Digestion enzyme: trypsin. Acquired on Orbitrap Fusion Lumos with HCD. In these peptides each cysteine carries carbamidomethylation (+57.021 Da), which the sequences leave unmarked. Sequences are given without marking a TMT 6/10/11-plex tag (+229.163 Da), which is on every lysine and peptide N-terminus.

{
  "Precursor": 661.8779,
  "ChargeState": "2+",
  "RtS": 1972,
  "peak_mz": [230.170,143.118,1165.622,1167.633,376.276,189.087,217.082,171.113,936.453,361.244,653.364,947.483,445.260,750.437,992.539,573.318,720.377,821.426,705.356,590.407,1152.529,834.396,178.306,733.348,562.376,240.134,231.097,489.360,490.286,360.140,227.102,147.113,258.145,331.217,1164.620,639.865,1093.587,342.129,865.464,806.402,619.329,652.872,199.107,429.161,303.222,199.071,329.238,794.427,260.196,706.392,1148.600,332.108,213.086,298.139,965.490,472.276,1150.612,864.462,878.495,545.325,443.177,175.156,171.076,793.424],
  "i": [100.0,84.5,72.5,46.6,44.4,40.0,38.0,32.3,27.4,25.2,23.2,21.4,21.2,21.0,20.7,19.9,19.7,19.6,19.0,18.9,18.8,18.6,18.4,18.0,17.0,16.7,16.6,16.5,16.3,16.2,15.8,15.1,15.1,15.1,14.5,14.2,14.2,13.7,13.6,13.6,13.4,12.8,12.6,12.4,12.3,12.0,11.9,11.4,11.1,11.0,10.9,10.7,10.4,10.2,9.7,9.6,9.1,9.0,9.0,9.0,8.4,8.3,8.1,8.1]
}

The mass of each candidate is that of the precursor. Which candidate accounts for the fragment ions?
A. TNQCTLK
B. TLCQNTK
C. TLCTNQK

Choice A, TNQCTLK. The matched b and y ions number 12 for A, 4 for B and 4 for C.

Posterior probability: 0.99
Fragment matches:
y1 376.276
y2 489.360
y3 590.407
y4 750.437
y5 878.495
y6 992.539
b1 331.217
b2 445.260
b3 573.318
b4 733.348
b5 834.396
b6 947.483
a1 303.222
a3 545.325
a4 705.356
a5 806.402
p-H2O^2+ 652.872
p-NH3^2+ 653.364
tag ion 230.170